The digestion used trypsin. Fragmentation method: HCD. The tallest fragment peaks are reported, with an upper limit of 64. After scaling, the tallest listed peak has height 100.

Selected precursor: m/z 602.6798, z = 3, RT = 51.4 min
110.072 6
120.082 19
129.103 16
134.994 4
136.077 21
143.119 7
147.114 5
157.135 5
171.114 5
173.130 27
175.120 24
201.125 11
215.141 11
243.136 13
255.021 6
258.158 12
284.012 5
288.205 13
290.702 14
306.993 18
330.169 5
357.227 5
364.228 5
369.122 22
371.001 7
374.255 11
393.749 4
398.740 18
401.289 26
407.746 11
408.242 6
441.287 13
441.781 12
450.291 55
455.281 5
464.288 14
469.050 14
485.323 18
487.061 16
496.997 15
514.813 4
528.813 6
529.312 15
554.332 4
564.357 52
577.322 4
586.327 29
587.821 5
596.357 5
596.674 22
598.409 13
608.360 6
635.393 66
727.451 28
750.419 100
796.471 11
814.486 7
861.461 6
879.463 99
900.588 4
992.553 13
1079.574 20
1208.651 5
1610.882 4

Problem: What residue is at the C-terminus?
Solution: That is arginine (R).

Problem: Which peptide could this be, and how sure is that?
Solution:
* TRVKLESLEDAYILR [confident, 99%]

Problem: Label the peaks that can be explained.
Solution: y1 at 175.120 | y2 at 288.205 | y3 at 401.289 | y4 at 564.357 | y5 at 635.393 | y6 at 750.419 | y7 at 879.463 | y8 at 992.553 | y9 at 1079.574 | b2 at 258.158 | b3 at 357.227 | b4 at 485.323 | b5 at 598.409 | b6 at 727.451 | b6++ at 364.228 | b7 at 814.486 | b7++ at 407.746 | b8++ at 464.288 | b9++ at 528.813 | b10++ at 586.327 | b5-H2O++ at 290.702 | b7-H2O at 796.471 | b7-H2O++ at 398.740 | b8-H2O++ at 455.281 | b10-H2O++ at 577.322 | parent-H2O+++ at 596.674 | internal SL-CO at 173.130 | internal SL at 201.125 | internal LE-CO at 215.141 | internal LE at 243.136 | internal LES at 330.169 | Y immonium at 136.077

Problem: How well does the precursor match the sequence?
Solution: Theoretical m/z 602.6755; mass error +7.1 ppm.

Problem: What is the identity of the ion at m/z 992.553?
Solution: m/z: 992.553 | Ion: y8 | Description: the last 8 residues (LEDAYILR), charge 1+